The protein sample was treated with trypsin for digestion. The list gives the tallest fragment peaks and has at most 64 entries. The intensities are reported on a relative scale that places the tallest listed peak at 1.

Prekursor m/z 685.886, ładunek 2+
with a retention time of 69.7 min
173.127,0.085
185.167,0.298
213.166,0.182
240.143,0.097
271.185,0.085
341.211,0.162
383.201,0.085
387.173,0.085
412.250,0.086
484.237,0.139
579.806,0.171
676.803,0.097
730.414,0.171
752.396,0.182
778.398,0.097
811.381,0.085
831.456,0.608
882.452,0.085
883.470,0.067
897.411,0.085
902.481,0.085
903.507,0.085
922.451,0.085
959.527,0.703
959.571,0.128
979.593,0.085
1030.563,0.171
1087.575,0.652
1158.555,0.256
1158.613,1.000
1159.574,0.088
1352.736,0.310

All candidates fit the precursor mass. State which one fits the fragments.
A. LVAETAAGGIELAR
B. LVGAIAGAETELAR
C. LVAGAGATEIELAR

C
Matched b and y ions per candidate: 3 for A, 3 for B and 9 for C.

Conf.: confident
Ion assignments:
y6: 730.414
y7: 831.456
y8: 902.481
y9: 959.527
y10: 1030.563
y11: 1087.575
y12: 1158.613
y12(2+): 579.806
b5: 412.250
b9-H2O: 752.396
a2: 185.167